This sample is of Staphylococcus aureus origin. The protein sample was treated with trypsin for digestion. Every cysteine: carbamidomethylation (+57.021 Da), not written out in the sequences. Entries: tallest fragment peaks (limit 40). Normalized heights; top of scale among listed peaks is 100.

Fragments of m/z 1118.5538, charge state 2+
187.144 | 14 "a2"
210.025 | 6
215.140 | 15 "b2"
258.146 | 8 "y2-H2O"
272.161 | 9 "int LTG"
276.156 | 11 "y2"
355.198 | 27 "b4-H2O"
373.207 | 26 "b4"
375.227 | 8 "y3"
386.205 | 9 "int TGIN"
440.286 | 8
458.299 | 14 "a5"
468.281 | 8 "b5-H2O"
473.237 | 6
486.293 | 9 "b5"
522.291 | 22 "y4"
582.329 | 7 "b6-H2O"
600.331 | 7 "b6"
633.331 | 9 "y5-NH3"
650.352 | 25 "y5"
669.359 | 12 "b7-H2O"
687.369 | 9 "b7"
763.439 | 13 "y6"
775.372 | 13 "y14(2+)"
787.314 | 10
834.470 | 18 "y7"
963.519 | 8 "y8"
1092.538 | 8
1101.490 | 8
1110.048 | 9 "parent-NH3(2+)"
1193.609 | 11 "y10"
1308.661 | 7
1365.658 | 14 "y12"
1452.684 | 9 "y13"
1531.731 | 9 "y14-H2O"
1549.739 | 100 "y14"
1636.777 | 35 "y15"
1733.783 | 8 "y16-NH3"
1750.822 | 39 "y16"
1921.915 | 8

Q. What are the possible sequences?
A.
#1 TLTGINSPSGDTEEAIQFVEK	confident, 98%

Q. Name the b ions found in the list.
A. b2, b4, b5, b6 and b7.

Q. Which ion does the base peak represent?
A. That's y14 at m/z 1549.739, in other words the last 14 residues (PSGDTEEAIQFVEK), charge 1+.

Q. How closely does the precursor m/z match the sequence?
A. Expected m/z 1118.5526; deviation +1.1 ppm.